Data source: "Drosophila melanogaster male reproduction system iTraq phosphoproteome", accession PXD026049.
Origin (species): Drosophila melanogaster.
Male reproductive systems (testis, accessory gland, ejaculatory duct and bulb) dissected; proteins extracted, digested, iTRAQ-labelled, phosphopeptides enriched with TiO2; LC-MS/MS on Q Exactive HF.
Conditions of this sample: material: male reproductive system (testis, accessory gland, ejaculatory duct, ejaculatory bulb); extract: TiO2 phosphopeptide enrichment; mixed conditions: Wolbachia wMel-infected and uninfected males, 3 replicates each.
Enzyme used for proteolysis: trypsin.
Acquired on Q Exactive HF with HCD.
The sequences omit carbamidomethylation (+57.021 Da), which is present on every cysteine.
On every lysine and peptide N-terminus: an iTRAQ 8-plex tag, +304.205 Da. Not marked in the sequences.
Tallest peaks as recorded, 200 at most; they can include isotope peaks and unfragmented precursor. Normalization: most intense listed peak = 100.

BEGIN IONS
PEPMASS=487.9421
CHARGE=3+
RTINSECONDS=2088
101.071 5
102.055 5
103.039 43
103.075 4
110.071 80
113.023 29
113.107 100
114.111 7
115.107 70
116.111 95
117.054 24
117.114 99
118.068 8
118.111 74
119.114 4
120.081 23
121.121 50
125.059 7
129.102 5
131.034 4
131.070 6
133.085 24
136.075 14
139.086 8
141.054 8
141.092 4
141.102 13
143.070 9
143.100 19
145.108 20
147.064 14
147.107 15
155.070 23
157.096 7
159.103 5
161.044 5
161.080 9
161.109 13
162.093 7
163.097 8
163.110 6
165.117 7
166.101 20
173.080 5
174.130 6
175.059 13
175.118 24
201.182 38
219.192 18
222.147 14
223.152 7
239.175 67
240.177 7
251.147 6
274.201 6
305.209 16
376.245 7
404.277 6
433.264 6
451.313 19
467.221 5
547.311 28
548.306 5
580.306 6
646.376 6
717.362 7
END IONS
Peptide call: AGNVVHLYER (99%)
Calculated mass: 1460.8043 Da
Error: +0.1 ppm
Intensity explained: 53%
Backbone bonds with an ion: 8 of 9
Source protein: Pyruvate carboxylase (Pcb, Q0E9E2)
Species: Drosophila melanogaster
Peak identities: y1 175.118, y3 467.221, y4 580.306, y5 717.362, b1 376.245, b2 433.264, b3 547.311, b4 646.376, E immonium 102.055, H immonium 110.071, Y immonium 136.075, whole tag 305.209, reporter 113.107, reporter 114.111, reporter 115.107, reporter 116.111, reporter 117.114, reporter 118.111, reporter 119.114, reporter 121.121